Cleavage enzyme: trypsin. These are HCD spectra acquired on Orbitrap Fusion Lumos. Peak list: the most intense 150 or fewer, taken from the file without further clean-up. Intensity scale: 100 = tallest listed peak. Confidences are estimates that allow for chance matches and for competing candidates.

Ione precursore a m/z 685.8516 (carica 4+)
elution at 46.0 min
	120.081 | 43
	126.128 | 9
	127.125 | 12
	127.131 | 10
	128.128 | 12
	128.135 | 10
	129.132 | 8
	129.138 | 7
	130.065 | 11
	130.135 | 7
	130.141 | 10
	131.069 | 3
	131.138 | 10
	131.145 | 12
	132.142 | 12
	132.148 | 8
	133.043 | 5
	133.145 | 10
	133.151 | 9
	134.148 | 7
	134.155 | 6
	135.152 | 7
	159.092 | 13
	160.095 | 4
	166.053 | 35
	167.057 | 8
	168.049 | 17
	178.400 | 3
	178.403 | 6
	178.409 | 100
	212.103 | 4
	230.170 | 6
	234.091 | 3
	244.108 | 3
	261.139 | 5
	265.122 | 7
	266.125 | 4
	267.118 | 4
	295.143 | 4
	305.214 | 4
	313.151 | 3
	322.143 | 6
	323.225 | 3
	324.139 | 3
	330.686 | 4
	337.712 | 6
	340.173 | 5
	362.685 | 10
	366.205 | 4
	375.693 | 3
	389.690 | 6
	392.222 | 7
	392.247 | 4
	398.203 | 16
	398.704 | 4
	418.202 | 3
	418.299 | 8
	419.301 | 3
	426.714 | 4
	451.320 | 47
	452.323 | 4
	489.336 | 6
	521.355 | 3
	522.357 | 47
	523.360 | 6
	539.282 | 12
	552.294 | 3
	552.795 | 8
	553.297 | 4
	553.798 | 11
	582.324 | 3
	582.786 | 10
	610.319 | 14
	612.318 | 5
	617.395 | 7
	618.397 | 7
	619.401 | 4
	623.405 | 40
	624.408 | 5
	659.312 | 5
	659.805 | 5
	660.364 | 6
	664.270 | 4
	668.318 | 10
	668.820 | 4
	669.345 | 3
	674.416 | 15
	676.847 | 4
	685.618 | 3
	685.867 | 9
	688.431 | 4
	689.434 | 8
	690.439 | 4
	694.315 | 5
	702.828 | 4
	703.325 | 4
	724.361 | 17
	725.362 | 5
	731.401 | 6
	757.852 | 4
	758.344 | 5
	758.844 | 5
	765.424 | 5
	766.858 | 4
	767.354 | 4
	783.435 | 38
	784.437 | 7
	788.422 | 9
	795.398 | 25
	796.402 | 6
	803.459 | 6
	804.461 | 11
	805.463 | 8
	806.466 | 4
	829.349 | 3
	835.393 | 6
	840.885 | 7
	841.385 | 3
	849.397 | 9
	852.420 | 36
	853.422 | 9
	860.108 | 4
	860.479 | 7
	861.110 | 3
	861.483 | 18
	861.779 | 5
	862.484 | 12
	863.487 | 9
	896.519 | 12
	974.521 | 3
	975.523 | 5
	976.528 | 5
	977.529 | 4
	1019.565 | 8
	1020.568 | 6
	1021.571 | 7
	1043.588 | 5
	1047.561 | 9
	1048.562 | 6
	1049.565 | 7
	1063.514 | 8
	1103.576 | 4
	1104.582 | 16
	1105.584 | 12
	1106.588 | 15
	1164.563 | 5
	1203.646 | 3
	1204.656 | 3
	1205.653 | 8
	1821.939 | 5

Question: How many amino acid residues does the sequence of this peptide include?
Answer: 20 residues long.

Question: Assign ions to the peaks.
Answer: 120.081 [Imm-F] | 126.128 [reporter] | 127.125 [reporter] | 127.131 [reporter] | 128.128 [reporter] | 128.135 [reporter] | 129.132 [reporter] | 129.138 [reporter] | 130.135 [reporter] | 130.141 [reporter] | 131.138 [reporter] | 131.145 [reporter] | 132.142 [reporter] | 132.148 [reporter] | 133.043 [Imm-C(cam)] | 133.145 [reporter] | 133.151 [reporter] | 134.148 [reporter] | 134.155 [reporter] | 135.152 [reporter] | 305.214 [intact tag] | 313.151 [int. PNT] | 392.222 [y4++] | 392.247 [b1] | 451.320 [y1] | 452.323 [y1 iso1] | 522.357 [y2] | 523.360 [y2 iso1] | 539.282 [b2] | 582.324 [a3] | 610.319 [b3] | 623.405 [y3] | 624.408 [y3 iso1] | 660.364 [b4-CH4SO] | 724.361 [b4] | 725.362 [b4 iso1] | 731.401 [b5-CH4SO] | 765.424 [y4-H2O] | 783.435 [y4] | 784.437 [y4 iso1] | 788.422 [b6-CH4SO] | 795.398 [b5] | 796.402 [b5 iso1] | 835.393 [b6-NH3] | 852.420 [b6] | 853.422 [b6 iso1] | 896.519 [y5] | 1043.588 [y6] | 1063.514 [b8] | 1164.563 [b9]

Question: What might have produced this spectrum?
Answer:
- (tmtpro)-SM(ox)ANAGPNTNGSQFFIC(cam)TAK(tmtpro): high

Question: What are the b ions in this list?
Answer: b1, b2, b3, b4, b5, b6, b8 and b9.